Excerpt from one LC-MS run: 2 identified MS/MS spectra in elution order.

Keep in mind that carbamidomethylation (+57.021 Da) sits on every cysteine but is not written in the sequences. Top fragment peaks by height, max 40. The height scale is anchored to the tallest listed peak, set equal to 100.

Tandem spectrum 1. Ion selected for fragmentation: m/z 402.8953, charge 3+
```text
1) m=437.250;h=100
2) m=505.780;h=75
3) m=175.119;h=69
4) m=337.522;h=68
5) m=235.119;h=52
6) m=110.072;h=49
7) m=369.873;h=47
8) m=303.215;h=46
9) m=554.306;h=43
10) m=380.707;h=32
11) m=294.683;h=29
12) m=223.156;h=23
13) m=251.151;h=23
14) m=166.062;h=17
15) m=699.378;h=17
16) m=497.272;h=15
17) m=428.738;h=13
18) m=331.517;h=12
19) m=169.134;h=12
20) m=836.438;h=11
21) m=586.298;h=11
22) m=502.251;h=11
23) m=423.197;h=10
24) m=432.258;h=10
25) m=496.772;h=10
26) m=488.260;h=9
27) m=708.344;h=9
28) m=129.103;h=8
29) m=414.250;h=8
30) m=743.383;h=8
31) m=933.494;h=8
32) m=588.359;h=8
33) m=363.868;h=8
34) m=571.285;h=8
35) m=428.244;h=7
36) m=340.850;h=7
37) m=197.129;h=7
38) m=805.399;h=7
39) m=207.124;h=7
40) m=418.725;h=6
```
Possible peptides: {"VPHLGDREKR": 0.99}
From protein: Tumor necrosis factor receptor superfamily member 1A (TNFRSF1A, P19438)
Protein positions: 31-40
Organism: Homo sapiens
Fragment matches: 110.072 immonium H, 169.134 a2, 175.119 y1, 197.129 b2, 207.124 int(PH-CO), 223.156 int(HL-CO), 235.119 int(PH), 251.151 int(HL), 294.683 y4^2+, 303.215 y2, 337.522 y8^3+, 369.873 y9^3+, 380.707 y6^2+, 414.250 y3-H2O, 423.197 int(HLGD), 428.244 y7-H2O^2+, 428.738 y7-NH3^2+, 432.258 y3, 437.250 y7^2+, 496.772 y8-H2O^2+, 497.272 y8-NH3^2+, 505.780 y8^2+, 554.306 y9^2+, 588.359 y4, 743.383 y6-NH3

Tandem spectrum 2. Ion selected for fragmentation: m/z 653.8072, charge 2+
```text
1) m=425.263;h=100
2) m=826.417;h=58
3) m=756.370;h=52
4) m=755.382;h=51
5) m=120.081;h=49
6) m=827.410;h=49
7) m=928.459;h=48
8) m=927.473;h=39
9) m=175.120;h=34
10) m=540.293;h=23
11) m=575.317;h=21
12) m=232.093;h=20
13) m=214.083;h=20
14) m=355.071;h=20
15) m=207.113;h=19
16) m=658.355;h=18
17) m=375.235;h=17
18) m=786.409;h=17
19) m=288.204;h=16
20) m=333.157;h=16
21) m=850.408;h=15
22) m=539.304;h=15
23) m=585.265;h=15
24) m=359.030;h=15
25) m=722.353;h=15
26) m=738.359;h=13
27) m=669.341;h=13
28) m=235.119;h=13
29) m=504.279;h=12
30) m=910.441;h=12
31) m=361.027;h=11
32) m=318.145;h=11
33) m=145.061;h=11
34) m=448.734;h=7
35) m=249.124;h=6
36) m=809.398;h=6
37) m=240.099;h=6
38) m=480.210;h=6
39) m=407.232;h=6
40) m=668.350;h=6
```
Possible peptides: {"SGSFTASEN[+0.9840]HLR": 0.85, "SGSFTASENHLR as its M+1 isotope": 0.10}
The 1 Da shift has two readings: isotope or deamidation.
From protein: Tumor necrosis factor receptor superfamily member 1A (TNFRSF1A, P19438)
Protein positions: 86-97
Organism: Homo sapiens
Fragment matches under the best match: 120.081 immonium F, 145.061 b2, 175.120 y1, 214.083 b3-H2O, 232.093 b3, 249.124 int(FT), 288.204 y2, 425.263 y3, 480.210 b5, 540.293 y4, 669.341 y5, 738.359 y6-H2O, 756.370 y6, 809.398 y7-H2O, 827.410 y7, 910.441 y8-H2O, 928.459 y8

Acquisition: The biological source of the sample is Homo sapiens. The fragmentation method was HCD.